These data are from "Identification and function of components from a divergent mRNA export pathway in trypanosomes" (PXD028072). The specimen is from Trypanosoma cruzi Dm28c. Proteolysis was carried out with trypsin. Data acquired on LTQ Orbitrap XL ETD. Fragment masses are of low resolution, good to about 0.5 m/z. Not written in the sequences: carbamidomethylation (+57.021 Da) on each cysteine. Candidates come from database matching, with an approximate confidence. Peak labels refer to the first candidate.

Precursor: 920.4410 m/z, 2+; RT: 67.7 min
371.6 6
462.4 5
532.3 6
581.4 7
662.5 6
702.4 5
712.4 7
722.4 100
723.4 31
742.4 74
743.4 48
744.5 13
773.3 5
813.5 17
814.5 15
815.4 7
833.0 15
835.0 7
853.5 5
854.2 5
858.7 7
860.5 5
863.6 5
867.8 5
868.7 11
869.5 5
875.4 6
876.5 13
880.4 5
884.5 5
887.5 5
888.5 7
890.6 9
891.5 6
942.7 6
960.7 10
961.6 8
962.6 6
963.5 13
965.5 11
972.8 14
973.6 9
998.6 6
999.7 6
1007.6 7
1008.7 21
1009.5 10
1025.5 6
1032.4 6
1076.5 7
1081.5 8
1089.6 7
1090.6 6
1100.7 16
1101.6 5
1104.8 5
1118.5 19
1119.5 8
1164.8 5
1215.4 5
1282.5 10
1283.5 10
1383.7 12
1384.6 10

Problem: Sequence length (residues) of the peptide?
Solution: 15 residues.

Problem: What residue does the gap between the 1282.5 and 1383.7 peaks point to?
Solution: The spacing comes out at 101.2. That corresponds to threonine (T), residue mass 101.0.

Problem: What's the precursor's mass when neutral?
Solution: Neutral mass = 2 × (m/z − 1.00728) = 1838.867 Da.

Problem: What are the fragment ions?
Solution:
ion	m/z
y_3 +TWR	462.4
y_5 +PY	722.4
y_7 +GW	965.5
y_10 +SDD	1282.5
y_11 +T	1383.7
b_8	875.4
b_10 +GW	1118.5
b_7-H2O	742.4
b_10-H2O	1100.7
y_5 isotope	723.4
b_10-H2O isotope	1101.6
b_10 isotope	1119.5
y_10 isotope	1283.5
y_11 isotope	1384.6

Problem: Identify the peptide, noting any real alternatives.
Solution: {"LMVLTSDDGWPYTWR": 0.99}

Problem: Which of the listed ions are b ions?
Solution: b8 and b10.

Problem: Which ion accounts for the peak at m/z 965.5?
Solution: Assignment for m/z 965.5: y_7, i.e. the last 7 residues (GWPYTWR), charge 1+.